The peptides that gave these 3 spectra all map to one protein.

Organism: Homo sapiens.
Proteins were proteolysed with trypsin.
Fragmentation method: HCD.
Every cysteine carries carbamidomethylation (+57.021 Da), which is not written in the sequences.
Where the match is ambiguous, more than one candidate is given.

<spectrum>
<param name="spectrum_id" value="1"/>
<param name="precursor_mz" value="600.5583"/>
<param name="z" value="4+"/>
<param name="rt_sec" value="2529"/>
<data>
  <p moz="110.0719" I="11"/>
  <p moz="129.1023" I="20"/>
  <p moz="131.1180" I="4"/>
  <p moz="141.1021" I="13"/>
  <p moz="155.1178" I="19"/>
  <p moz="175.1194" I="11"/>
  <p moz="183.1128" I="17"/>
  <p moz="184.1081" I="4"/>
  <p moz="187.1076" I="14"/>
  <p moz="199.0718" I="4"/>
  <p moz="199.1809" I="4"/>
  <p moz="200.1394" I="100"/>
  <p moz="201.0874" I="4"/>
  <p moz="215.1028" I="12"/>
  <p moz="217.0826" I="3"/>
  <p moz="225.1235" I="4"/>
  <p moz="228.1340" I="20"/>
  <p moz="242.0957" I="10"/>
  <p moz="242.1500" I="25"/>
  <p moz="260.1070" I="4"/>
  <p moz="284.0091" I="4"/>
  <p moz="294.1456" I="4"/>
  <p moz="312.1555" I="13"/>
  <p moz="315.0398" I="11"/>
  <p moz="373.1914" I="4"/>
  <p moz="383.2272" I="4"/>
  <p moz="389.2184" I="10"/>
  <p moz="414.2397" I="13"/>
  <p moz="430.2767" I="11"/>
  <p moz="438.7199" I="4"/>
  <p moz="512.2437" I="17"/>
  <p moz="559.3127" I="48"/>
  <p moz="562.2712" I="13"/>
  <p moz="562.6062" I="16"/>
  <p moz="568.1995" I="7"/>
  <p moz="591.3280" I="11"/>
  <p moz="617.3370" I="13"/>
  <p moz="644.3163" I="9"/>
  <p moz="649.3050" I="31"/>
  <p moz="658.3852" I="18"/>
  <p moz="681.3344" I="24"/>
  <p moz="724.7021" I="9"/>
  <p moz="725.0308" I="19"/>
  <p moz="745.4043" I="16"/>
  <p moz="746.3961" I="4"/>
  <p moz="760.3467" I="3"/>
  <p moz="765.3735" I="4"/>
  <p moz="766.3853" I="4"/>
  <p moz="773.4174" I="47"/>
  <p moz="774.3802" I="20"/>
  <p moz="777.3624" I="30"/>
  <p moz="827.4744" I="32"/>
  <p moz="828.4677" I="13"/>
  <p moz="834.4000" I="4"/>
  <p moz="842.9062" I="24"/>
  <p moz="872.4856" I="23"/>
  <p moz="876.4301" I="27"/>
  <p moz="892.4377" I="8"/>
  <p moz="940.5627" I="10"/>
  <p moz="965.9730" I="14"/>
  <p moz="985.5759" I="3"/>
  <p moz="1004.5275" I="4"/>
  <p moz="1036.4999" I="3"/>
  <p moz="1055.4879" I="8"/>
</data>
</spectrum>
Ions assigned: 175.1194 y1 +R | 512.2437 y4 +SSY | 649.3050 y5 +H | 777.3624 y6 +Q | 876.4301 y7 +V | 438.7199 y7 2+ | 1004.5275 y8 +K | 559.3127 y9 2+ +L | 774.3802 y13 2+ | 842.9062 y14 2+ +H | 562.2712 y14 3+ | 892.4377 y15 2+ +V | 965.9730 y16 2+ +F | 644.3163 y16 3+ | 724.7021 y18 3+ +IQ | 228.1340 b2 +NI | 765.3735 y13-H2O 2+ | 834.4000 y14-NH3 2+ | 200.1394 a2 | 242.1500 internal-IQ | 389.2184 internal-IQF | 110.0719 immonium H | 562.6062 y14 3+ isotope | 725.0308 y18 3+ isotope
First choice: NIIQFVHGEEDLKVQHSSYR, very strong, 99%

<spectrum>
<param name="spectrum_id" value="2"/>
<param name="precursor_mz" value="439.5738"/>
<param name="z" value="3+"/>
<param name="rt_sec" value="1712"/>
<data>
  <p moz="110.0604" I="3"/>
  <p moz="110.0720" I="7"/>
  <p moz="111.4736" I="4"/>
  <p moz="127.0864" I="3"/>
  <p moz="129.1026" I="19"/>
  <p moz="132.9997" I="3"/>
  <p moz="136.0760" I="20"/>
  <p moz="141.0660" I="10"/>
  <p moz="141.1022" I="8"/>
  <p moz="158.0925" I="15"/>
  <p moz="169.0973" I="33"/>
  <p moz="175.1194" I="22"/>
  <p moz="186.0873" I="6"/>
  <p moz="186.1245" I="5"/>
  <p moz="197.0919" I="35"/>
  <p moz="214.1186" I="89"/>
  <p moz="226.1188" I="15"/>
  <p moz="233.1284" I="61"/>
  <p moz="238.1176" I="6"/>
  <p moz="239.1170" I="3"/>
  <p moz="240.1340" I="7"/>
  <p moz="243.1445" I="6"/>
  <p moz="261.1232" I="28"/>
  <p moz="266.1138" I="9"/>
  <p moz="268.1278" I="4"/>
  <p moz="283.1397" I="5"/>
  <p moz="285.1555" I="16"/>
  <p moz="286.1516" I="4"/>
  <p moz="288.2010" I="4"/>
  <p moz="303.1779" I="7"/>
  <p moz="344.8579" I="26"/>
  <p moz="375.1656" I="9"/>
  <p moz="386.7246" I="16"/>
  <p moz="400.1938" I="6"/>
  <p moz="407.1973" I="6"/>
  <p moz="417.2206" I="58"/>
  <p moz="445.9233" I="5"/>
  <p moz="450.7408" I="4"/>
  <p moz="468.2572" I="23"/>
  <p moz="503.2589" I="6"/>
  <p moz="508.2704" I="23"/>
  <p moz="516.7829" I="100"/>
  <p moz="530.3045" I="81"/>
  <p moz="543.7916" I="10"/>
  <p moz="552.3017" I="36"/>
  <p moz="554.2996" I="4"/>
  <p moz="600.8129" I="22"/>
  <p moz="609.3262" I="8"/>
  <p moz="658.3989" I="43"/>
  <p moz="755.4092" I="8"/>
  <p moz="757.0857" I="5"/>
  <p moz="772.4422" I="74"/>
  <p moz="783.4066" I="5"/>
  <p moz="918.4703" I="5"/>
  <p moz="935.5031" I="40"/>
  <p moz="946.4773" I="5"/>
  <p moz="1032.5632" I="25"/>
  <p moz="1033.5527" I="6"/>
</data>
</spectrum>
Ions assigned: 175.1194 y1 +R | 303.1779 y2 +Q | 417.2206 y3 +N | 530.3045 y4 +I | 658.3989 y5 +K | 772.4422 y6 +N | 386.7246 y6 2+ | 935.5031 y7 +Y | 468.2572 y7 2+ | 1032.5632 y8 +P | 516.7829 y8 2+ | 344.8579 y8 3+ | 552.3017 y9 2+ +A | 609.3262 y10 2+ +N | 214.1186 b2 +VN | 285.1555 b3 +A | 158.0925 y1-NH3 | 286.1516 y2-NH3 | 400.1938 y3-NH3 | 755.4092 y6-NH3 | 508.2704 y8-NH3 2+ | 543.7916 y9-NH3 2+ | 600.8129 y10-NH3 2+ | 197.0919 b2-NH3 | 268.1278 b3-NH3 | 186.1245 a2 | 141.1022 internal-AP-CO | 169.0973 internal-AP | 186.0873 internal-NA | 233.1284 internal-PY-CO | 243.1445 internal-NK | 261.1232 internal-PY | 283.1397 internal-NAP | 375.1656 internal-PYN | 503.2589 internal-PYNK | 136.0760 immonium Y
First choice: VNAPYNKINQR, very strong, 99%

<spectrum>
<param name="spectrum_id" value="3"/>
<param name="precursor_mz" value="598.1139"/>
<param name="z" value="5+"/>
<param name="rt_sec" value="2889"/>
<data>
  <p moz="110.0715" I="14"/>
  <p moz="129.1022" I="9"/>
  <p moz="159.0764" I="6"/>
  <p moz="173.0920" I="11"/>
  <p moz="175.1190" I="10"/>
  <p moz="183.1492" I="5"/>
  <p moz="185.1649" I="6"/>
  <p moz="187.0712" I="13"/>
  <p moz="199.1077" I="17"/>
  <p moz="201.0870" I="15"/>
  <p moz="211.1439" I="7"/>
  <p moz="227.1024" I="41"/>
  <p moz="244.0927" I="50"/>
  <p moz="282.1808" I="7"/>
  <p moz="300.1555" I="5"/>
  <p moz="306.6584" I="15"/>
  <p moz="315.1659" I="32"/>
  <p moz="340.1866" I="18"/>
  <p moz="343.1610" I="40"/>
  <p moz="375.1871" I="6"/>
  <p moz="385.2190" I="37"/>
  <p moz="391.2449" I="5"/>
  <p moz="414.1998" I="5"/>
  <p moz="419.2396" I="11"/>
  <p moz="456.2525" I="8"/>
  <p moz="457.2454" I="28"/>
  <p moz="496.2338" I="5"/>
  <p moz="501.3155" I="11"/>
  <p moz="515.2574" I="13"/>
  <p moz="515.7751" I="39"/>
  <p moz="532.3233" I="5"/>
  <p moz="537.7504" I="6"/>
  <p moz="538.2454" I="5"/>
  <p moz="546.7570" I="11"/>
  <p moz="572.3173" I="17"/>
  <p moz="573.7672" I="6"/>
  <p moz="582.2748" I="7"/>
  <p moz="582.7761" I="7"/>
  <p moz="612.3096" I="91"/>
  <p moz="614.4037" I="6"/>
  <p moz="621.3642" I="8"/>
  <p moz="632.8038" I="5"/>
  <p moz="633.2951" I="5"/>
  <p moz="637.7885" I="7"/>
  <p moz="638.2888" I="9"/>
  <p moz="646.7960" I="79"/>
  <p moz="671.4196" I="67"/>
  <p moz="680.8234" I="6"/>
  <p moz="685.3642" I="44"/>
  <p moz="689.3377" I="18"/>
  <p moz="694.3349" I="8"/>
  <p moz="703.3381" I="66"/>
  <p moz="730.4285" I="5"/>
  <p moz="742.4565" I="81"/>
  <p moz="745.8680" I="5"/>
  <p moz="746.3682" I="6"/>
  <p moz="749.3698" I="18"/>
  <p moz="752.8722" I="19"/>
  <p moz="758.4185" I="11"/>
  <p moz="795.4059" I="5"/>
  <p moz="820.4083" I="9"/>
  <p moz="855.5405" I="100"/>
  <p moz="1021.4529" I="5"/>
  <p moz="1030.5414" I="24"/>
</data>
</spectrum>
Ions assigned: 175.1190 y1 +R | 515.2574 y4 +PNE | 612.3096 y5 +P | 306.6584 y5 2+ | 749.3698 y6 +H | 375.1871 y6 2+ | 820.4083 y7 +A | 1030.5414 y9 +PL | 515.7751 y9 2+ | 572.3173 y10 2+ +L | 685.3642 y12 2+ +PE | 457.2454 y12 3+ | 385.2190 b3 +RLD | 496.2338 b8 2+ | 546.7570 b9 2+ +T | 582.2748 b10 2+ +A | 646.7960 b11 2+ +E | 703.3381 b12 2+ +L | 752.8722 b13 2+ +V | 537.7504 b9-H2O 2+ | 538.2454 b9-NH3 2+ | 573.7672 b10-NH3 2+ | 637.7885 b11-H2O 2+ | 638.2888 b11-NH3 2+ | 694.3349 b12-H2O 2+ | 173.0920 internal-TA | 183.1492 internal-IP-CO | 199.1077 internal-PE-CO | 201.0870 internal-AE | 211.1439 internal-IP | 227.1024 internal-PE | 244.0927 internal-EN | 282.1808 internal-PLA | 340.1866 internal-IPE | 419.2396 internal-PLAH | 621.3642 internal-PELPLA | 110.0715 immonium H | 582.7761 b10 2+ isotope
First choice: RLDPEENHTAELVIPELPLAHPPNER, very strong, 99%

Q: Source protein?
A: Programmed cell death 1 ligand 1 (CD274, Q9NZQ7).

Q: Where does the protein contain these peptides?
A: NIIQFVHGEEDLKVQHSSYR (63-82), VNAPYNKINQR (130-140), RLDPEENHTAELVIPELPLAHPPNER (213-238).

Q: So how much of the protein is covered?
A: They account for 57 of the protein's 290 residues (20%).